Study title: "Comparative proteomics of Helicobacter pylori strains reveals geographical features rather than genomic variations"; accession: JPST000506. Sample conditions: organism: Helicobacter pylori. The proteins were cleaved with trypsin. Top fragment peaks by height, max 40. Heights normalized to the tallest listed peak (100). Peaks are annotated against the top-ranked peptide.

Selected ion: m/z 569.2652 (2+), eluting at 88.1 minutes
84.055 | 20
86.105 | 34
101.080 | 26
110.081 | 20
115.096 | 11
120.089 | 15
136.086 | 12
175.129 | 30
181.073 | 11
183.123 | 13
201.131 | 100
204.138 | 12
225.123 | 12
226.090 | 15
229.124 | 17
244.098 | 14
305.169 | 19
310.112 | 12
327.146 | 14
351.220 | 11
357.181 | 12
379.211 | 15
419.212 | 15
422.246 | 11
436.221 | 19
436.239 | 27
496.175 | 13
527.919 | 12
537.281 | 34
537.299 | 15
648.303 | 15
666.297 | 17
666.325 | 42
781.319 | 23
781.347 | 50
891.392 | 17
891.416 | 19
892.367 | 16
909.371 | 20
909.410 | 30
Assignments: y3 379.21 | y5 537.28 | y6 666.33 | y7 781.35 | y8 909.41 | b3 357.18 | y4-NH3 419.21 | y8-H2O 891.39
Possible sequences:
* DLQDETGGFR - 99%
Modifications: none | Molecular formula: C47H72N14O19 | Share of listed intensity explained: 26%